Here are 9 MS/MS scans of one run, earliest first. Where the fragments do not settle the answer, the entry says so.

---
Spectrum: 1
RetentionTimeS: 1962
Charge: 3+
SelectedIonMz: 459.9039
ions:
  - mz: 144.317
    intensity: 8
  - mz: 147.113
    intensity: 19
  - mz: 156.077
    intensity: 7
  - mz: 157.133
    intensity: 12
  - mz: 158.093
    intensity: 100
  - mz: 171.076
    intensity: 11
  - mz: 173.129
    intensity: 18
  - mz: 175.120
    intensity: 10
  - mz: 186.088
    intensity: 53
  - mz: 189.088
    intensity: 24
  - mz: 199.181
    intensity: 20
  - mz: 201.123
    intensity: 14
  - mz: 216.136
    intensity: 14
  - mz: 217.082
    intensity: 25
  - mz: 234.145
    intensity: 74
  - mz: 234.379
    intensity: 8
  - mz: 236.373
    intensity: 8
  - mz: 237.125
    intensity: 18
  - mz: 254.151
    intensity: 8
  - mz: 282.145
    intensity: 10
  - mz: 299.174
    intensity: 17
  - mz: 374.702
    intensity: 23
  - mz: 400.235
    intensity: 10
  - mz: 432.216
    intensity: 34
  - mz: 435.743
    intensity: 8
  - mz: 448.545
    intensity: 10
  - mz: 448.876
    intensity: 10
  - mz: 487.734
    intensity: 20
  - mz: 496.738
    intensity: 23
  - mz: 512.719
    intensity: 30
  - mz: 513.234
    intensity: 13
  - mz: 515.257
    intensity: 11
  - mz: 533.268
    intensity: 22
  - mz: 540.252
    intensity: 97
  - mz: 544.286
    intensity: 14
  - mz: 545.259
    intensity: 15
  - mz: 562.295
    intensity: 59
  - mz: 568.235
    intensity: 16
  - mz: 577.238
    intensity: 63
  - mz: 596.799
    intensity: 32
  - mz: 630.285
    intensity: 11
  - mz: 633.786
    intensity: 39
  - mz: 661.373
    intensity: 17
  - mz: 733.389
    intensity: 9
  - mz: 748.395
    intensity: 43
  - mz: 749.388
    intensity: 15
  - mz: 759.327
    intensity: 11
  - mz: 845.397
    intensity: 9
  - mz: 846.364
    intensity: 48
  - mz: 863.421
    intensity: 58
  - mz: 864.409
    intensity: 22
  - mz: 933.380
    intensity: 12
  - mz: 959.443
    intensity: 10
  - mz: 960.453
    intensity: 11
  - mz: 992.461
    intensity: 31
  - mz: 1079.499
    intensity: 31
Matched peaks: 147.113 [y1], 748.395 [y6], 374.702 [y6++], 992.461 [y8], 496.738 [y8++], 1079.499 [y9], 540.252 [y9++], 596.799 [y10++], 487.734 [y8-H2O++]
Peptide: GKISDEMEDIIK
Confidence in the match: 0.45
Runners-up: AKDSGSVSLQETR (0.10)
More than one sequence is compatible with the scan.

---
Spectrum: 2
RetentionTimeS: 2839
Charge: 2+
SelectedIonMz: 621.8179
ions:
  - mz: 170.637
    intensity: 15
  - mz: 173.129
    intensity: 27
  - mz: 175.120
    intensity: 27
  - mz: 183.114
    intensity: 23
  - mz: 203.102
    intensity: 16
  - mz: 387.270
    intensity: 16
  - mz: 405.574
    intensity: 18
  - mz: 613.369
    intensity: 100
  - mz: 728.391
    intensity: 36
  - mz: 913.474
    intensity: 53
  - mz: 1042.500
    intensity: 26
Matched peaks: 175.120 [y1], 387.270 [y3], 613.369 [y5], 728.391 [y6], 913.474 [y8], 1042.500 [y9], 183.114 [b2-H2O], 173.129 [a2]
Peptide: VTEGQDPELVR
Confidence in the match: 0.99
Chemical formula: C52H87N15O20; Theoretical neutral mass: 1241.6252 Da; Error: -3.2 ppm; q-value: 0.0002

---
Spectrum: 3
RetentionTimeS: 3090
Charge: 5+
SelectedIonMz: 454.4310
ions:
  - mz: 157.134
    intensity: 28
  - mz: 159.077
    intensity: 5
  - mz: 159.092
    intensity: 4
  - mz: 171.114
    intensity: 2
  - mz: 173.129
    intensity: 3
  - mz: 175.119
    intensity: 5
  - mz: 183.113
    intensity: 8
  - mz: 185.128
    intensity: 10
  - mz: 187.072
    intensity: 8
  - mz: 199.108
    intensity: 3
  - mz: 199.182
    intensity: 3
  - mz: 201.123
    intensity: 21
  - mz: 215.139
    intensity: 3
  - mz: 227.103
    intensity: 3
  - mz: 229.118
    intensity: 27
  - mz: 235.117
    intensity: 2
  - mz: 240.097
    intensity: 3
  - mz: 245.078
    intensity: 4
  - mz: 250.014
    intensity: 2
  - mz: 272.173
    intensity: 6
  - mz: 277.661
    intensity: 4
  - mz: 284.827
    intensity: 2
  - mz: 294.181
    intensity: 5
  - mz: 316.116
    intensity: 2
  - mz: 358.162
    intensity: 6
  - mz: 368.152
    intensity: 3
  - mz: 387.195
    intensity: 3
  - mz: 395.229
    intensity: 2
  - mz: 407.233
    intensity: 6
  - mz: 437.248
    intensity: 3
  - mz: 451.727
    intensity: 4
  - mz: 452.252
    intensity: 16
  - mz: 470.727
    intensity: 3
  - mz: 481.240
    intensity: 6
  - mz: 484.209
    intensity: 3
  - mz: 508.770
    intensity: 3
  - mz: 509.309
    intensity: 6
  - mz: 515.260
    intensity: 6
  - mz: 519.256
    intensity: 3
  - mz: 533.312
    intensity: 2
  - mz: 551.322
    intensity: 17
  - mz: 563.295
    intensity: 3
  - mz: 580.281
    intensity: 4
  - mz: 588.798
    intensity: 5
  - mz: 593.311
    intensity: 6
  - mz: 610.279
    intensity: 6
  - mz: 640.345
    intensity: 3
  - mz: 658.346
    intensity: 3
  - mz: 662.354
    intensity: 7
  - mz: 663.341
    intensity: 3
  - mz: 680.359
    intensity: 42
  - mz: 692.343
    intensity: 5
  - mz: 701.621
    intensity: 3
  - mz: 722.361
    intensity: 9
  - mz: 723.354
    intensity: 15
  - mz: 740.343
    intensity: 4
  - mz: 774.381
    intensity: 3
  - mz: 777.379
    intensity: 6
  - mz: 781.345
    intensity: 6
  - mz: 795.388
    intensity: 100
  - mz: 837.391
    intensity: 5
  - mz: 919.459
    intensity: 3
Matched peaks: 175.119 [y1], 272.173 [y2], 470.727 [y8++], 519.256 [y9++], 229.118 [b2], 358.162 [b3], 201.123 [a2]
Peptide: EVEHAKIPEPTPTVDSHEPR
Confidence in the match: 0.90
Chemical formula: C98H154N28O34; Theoretical neutral mass: 2267.1182 Da; Error: +0.2 ppm; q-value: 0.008

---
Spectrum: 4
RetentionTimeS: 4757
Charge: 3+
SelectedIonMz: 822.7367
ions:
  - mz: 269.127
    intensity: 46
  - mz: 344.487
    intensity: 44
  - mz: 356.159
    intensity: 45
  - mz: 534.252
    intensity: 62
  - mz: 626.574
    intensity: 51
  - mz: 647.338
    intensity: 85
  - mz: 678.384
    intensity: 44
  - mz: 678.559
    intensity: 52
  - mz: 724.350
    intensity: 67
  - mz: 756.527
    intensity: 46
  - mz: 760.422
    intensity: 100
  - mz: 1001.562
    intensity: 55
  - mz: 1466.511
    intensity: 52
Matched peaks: 534.252 [y4], 647.338 [y5], 760.422 [y6], 1001.562 [y8]
Peptide: AKDPPQSPPDSESEQLLLETER
Confidence in the match: 0.60

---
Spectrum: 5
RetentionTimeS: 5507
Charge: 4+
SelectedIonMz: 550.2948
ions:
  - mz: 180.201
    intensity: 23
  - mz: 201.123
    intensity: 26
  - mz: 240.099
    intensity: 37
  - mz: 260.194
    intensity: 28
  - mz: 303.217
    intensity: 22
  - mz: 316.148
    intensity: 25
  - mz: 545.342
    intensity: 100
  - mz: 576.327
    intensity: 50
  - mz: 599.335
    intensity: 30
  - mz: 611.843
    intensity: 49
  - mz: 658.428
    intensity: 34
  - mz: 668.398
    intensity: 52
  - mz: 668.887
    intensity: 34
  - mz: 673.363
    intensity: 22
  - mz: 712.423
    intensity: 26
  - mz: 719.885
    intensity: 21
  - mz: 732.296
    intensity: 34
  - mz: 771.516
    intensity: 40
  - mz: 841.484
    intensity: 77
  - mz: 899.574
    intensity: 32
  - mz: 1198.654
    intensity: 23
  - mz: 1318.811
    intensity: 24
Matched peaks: 303.217 [y2], 545.342 [y4], 658.428 [y5], 771.516 [y6], 899.574 [y7], 576.327 [y9++], 611.843 [y10++], 668.398 [y11++], 240.099 [b2-NH3], 732.296 [b6-H2O]
Peptide: QQQYSDLLAHDQLLLERK
Confidence in the match: 0.90
Chemical formula: C96H156N28O31; Theoretical neutral mass: 2197.1491 Da; Error: +0.4 ppm; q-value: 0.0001

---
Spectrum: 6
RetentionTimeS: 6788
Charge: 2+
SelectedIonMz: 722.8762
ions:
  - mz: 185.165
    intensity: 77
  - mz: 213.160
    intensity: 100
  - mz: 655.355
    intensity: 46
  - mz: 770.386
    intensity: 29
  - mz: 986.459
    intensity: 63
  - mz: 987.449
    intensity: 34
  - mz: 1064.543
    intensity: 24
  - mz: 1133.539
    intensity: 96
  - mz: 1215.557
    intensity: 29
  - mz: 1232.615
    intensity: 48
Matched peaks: 655.355 [y5], 770.386 [y6], 986.459 [y8], 1133.539 [y9], 1232.615 [y10], 213.160 [b2], 1215.557 [y10-NH3], 185.165 [a2]
Peptide: VLVFSEDGYFLR
Confidence in the match: 0.90
Chemical formula: C69H101N15O19; Theoretical neutral mass: 1443.7398 Da; Error: -1.4 ppm; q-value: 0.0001

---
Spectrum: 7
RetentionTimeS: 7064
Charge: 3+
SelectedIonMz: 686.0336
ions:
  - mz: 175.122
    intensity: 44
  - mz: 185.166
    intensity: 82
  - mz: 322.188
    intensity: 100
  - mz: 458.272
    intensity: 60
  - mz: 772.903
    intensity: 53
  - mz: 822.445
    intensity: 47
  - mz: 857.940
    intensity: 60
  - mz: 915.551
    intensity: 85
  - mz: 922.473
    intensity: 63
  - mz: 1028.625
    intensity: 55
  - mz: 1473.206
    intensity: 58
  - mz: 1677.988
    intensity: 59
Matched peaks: 175.122 [y1], 322.188 [y2], 772.903 [y12++], 822.445 [y13++], 857.940 [y14++], 922.473 [y15++], 185.166 [a2]
Peptide: VLEAVTQTLTRYPFDFR
Confidence in the match: 0.90
Chemical formula: C95H146N24O27; Theoretical neutral mass: 2055.0789 Da; Error: +0.0 ppm; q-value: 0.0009

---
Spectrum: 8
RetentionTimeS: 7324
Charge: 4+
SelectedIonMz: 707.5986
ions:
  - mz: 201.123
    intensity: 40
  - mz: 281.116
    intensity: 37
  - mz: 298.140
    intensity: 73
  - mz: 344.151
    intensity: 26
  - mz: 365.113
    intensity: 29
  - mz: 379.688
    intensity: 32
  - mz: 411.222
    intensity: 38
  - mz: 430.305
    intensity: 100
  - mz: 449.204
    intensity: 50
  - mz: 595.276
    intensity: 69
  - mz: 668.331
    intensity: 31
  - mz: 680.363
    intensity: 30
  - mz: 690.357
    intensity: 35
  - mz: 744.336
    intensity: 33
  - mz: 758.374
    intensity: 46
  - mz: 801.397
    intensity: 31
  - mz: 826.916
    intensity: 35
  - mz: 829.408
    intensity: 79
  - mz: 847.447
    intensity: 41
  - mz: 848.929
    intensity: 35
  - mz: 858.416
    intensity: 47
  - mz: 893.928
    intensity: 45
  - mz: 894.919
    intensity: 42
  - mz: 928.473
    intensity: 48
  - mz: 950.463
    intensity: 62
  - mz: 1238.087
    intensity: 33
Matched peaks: 744.336 [y11++], 858.416 [y13++], 893.928 [y14++], 950.463 [y15++], 758.374 [b7], 379.688 [b7++], 829.408 [b8], 928.473 [b9], 848.929 [b16-H2O++]
Peptide: HM[Oxidation]VFLGGAVLADIMKDKDNFWM[Oxidation]TR
Confidence in the match: 0.35
Runners-up: HM[Oxidation]VFLGGAVLADIM[Oxidation]KDKDNFWMTR (0.25)
Same sequence; the site is what is uncertain.

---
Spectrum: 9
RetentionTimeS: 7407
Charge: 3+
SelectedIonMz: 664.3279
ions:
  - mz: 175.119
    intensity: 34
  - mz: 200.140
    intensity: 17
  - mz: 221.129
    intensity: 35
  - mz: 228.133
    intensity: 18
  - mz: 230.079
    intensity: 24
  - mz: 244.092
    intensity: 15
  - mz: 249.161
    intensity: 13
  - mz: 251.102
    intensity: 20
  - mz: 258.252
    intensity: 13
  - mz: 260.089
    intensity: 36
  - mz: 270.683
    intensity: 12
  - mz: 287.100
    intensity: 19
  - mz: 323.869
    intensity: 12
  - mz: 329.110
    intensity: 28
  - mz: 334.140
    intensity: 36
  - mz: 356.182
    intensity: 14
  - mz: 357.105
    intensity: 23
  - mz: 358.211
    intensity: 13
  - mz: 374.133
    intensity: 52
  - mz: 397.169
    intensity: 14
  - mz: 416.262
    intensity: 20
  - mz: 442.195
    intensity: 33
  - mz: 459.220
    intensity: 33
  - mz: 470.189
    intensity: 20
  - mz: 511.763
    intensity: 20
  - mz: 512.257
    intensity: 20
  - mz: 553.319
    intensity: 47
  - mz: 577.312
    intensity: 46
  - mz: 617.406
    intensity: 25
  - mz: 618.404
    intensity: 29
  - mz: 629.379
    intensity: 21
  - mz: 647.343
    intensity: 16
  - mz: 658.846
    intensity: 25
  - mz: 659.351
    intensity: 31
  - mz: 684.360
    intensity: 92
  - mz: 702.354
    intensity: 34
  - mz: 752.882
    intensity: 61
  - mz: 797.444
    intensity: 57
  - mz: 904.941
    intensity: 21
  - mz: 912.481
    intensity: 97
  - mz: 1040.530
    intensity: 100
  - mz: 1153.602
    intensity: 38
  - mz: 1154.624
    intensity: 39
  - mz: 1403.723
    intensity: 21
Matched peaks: 175.119 [y1], 416.262 [y3], 553.319 [y4], 684.360 [y5], 797.444 [y6], 912.481 [y7], 1040.530 [y8], 1153.602 [y9], 577.312 [y9++], 658.846 [y10++], 1403.723 [y11], 702.354 [y11++], 752.882 [y12++], 260.089 [b3], 374.133 [b4], 511.763 [y8-H2O++], 512.257 [y8-NH3++], 357.105 [b4-NH3], 470.189 [b5-NH3], 200.140 [internal-NI-CO], 228.133 [internal-NI], 230.079 [internal-DN], 244.092 [internal-QD], 251.102 [internal-SY], 287.100 [internal-GDN], 397.169 [internal-MHQ], 659.351 [y10++ 13C]
Peptide: SGDNITSYLQDIMHQIR
Confidence in the match: 0.99
Chemical formula: C84H135N25O29S; Theoretical neutral mass: 1989.9578 Da; Error: +2.0 ppm; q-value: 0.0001

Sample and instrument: Sampled organism(s): Mus musculus. Peptides were produced with trypsin as the protease. Mass spectrometer Orbitrap Exploris 480, fragmentation HCD.